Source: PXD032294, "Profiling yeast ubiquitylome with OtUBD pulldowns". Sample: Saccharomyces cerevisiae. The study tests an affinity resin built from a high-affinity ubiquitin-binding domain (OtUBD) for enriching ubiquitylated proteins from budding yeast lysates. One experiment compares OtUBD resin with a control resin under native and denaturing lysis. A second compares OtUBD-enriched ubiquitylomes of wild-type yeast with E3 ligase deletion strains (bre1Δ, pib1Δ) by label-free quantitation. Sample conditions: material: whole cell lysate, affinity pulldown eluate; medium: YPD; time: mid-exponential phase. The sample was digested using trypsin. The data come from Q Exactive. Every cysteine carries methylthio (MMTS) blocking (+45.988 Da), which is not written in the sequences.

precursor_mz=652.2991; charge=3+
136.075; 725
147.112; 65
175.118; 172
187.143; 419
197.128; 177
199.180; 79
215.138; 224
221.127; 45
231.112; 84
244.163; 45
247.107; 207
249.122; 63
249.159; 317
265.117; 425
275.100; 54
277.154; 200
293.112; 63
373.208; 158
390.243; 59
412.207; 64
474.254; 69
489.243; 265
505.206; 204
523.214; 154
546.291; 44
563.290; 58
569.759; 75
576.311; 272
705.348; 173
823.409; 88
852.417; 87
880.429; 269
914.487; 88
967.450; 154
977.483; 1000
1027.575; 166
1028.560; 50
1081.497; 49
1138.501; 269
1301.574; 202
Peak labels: [(175.118, "y1 +R"), (390.243, "y3 +SK"), (576.311, "y5 +GE"), (705.348, "y6 +E"), (852.417, "y7 +F"), (967.450, "y8 +D"), (1081.497, "y9 +N"), (1138.501, "y10 +G"), (569.759, "y10++"), (1301.574, "y11 +Y"), (293.112, "b2 +EY"), (275.100, "b2-H2O"), (523.214, "b4-H2O"), (265.117, "a2"), (136.075, "immonium Y")]
Interpretation: EYFTIYGNDFEGESKR
How sure: near certain, 99%
Theoretical neutral mass: 1953.8745 Da | Precursor mass error: +0.5 ppm | Matched intensity: 40% | Protein match: IME2-dependent-signaling protein (IDS2, P46958) | Position in protein: 369-384 | Species: Saccharomyces cerevisiae